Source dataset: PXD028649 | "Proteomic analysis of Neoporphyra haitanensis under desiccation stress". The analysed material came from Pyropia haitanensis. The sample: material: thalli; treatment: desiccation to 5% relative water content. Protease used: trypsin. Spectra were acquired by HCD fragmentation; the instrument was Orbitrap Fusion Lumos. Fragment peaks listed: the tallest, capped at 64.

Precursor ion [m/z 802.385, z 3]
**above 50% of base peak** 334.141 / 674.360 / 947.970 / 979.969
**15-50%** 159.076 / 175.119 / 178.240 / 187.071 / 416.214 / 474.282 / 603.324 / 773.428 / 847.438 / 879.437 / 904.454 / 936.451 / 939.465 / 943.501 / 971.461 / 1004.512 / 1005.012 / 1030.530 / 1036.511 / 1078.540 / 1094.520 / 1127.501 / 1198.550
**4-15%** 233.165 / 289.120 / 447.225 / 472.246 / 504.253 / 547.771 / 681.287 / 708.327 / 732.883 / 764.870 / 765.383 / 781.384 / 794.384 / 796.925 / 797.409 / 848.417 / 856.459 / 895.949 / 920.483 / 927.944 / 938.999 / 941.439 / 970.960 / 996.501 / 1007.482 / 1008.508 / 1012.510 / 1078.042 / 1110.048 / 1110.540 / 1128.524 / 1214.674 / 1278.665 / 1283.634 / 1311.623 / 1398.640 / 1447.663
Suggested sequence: GEFLSNTQLDALSSM[Oxidation]VAEGNKR with a sodium ion in place of a proton (+21.982 Da) (unlocalised)
Confidence in the match: fairly confident
Peaks accounted for: 175.119 (y1), 474.282 (y4), 603.324 (y5), 674.360 (y6), 773.428 (y7), 1007.482 (y9), 504.253 (y9^2), 1094.520 (y10), 547.771 (y10^2), 1278.665 (y12), 708.327 (y13^2), 764.870 (y14^2), 879.437 (y16^2), 936.451 (y17^2), 979.969 (y18^2), 1036.511 (y19^2), 1110.048 (y20^2), 187.071 (b2), 334.141 (b3), 447.225 (b4), 1127.501 (b10), 1198.550 (b11), 1311.623 (b12), 1398.640 (b13), 943.501 (y9-CH4SO), 1030.530 (y10-CH4SO), 904.454 (y17-CH4SO^2), 927.944 (y17-NH3^2), 947.970 (y18-CH4SO^2), 970.960 (y18-H2O^2), 971.461 (y18-NH3^2), 1004.512 (y19-CH4SO^2), 1078.042 (y20-CH4SO^2), 159.076 (a2), 1283.634 (a12), 416.214 (int. LSNT), 1005.012 (y19-CH4SO^2 13C), 1078.540 (y20-CH4SO^2 13C), 1110.540 (y20^2 13C)